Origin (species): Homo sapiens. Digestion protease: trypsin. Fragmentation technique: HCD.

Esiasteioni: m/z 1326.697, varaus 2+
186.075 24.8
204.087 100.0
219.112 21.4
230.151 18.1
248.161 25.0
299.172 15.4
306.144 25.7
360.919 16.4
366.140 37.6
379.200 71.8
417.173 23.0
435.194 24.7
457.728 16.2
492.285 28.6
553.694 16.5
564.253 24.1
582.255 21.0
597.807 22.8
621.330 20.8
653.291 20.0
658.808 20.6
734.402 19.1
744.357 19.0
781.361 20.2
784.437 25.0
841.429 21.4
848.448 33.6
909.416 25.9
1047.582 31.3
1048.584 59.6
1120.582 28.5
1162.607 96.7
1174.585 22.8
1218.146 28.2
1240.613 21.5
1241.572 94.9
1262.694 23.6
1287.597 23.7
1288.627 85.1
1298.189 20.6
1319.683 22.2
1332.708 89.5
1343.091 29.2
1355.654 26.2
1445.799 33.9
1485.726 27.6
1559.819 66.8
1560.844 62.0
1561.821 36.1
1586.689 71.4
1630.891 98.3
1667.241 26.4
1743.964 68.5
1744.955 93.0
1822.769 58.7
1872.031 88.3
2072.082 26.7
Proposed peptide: FASFEAQGALANIAVDKANLEIMTK
Estimated confidence: confident, 99%
Not ruled out: -
Modified residues: none; Intensity explained: 49%; Cleavages seen: 18 of 24; Protein: HLA class II histocompatibility antigen, DR alpha chain (HLA-DRA, P01903); Position in protein: 76-100
Fragment annotation:
248.161,y2 +TK
379.200,y3 +M
492.285,y4 +I
621.330,y5 +E
734.402,y6 +L
848.448,y7 +N
1047.582,y9 +KA
1162.607,y10 +D
1332.708,y12 +AV
1445.799,y13 +I
1559.819,y14 +N
1630.891,y15 +A
1743.964,y16 +L
1872.031,y18 +GA
219.112,b2 +FA
306.144,b3 +S
582.255,b5 +FE
653.291,b6 +A
781.361,b7 +Q
909.416,b9 +GA
230.151,y2-H2O
435.194,b4-H2O
564.253,b5-H2O
299.172,internal LAN
1744.955,y16 isotope